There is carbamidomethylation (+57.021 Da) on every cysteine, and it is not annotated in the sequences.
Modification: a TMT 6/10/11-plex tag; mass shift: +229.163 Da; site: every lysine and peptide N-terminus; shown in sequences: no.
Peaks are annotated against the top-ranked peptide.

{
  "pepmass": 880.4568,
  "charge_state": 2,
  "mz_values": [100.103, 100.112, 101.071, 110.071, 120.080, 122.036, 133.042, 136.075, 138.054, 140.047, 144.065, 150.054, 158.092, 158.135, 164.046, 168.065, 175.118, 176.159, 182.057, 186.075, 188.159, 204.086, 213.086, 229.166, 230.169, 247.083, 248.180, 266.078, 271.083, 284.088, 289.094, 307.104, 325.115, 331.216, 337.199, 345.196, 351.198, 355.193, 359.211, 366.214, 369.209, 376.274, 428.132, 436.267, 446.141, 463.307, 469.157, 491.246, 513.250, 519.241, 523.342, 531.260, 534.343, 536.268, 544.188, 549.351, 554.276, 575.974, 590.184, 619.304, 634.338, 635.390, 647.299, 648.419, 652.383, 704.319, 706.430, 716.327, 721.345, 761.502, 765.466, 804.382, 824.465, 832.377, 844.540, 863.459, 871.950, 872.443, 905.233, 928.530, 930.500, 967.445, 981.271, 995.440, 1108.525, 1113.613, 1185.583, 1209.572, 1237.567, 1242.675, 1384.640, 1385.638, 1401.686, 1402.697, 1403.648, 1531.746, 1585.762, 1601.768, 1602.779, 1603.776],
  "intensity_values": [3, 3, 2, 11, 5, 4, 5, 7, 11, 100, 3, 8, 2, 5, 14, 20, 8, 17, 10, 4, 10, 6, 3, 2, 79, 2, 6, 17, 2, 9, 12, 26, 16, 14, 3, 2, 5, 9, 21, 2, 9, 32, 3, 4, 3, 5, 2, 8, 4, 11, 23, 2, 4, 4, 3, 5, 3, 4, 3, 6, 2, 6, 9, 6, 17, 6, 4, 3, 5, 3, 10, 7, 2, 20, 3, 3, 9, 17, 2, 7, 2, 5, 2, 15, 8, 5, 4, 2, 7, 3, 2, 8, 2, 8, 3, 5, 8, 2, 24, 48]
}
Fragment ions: y1 +K at 376.274, y2 +F at 523.342, y3 +E at 652.383, y4 +I at 765.466, y5 +Y at 928.530, y7 +GQ at 1113.613, y9 +CQ at 1401.686, b1 +E at 359.211, b2 +C at 519.241, b3 +Q at 647.299, b4 +G at 704.319, b5 +Q at 832.377, b6 +Y at 995.440, b7 +I at 1108.525, b8 +E at 1237.567, b9 +F at 1384.640, a1 at 331.216, a2 at 491.246, a3 at 619.304, a5 at 804.382, a6 at 967.445, a8 at 1209.572, imm Q at 101.071, imm F at 120.080, imm C(cam) at 133.042, imm Y at 136.075, whole tag at 230.169
Candidate sequences:
- ECQGQYIEFK | secure
Modified residues: only the fixed ones | Elemental formula: C73[13C]8H124N16[15N]2O23S | Mass error: -1.5 ppm | Intensity explained: 36% | Bonds covered: 9 of 9 | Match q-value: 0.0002 | Source protein: Voltage-dependent L-type calcium channel subunit alpha (NEMVEDRAFT_v1g88037, A7RNU9) | Protein positions: 1003-1012 | Taxon: Nematostella vectensis | Measured neutral mass: 1758.899 Da | Residues whose order the peaks leave open: none

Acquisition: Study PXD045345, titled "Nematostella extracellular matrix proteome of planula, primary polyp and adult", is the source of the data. The biological material was derived from Nematostella vectensis. Sample conditions: material: decellularized mesoglea (extracellular matrix). The proteins underwent trypsin digestion. Analysis was carried out on Q Exactive.